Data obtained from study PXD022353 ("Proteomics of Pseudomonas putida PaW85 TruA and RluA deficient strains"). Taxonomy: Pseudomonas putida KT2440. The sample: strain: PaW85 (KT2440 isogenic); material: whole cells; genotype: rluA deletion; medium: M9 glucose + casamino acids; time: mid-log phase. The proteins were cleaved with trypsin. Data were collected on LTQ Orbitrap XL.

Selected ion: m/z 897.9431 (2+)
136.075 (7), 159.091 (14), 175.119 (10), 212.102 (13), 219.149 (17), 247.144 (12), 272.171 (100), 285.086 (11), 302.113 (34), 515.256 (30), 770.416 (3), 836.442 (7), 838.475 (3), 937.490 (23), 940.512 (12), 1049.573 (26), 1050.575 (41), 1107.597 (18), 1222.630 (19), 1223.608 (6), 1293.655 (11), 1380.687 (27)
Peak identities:
1050.575 → y_8
302.113 → b_2
1380.687 → y_12
937.490 → y_7
1222.630 → y_10
1107.597 → y_9
159.091 → imm(W)
1293.655 → y_11
175.119 → y_1
136.075 → imm(Y)
836.442 → y_6
Top candidate: WDISADGLTYTFHLR
Chance of being right: 99%
Mods: none
Elemental formula: C83H119N21O24
Monoisotopic mass: 1793.8737 Da
Mass error: -1.1 ppm
Backbone bonds with an ion: 9 of 14
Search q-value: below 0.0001
Taxon: Pseudomonas putida
Precursor neutral mass: 1793.872 Da
Residues whose order the peaks leave open: W1-D2, Y10-L14